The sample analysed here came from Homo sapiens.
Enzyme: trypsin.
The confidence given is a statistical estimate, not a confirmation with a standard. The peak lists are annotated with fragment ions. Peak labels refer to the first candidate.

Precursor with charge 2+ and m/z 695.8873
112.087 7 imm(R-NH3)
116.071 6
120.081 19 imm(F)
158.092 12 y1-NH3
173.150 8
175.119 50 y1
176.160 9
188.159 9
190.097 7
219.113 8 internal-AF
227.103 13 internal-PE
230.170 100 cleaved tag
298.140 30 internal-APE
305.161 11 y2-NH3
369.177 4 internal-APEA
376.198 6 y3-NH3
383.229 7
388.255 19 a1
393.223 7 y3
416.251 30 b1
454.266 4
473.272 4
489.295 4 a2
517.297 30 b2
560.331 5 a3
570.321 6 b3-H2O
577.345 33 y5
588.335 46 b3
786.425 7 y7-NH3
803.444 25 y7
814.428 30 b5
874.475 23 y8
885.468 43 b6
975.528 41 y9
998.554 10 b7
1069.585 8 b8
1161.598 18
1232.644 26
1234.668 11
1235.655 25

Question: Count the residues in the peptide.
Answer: 10 residues long.

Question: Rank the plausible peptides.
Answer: (tmt)-WTAPEAIAFR [99%]

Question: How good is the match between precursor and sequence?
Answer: The theoretical m/z is 695.8877, which gives an error of -0.5 ppm.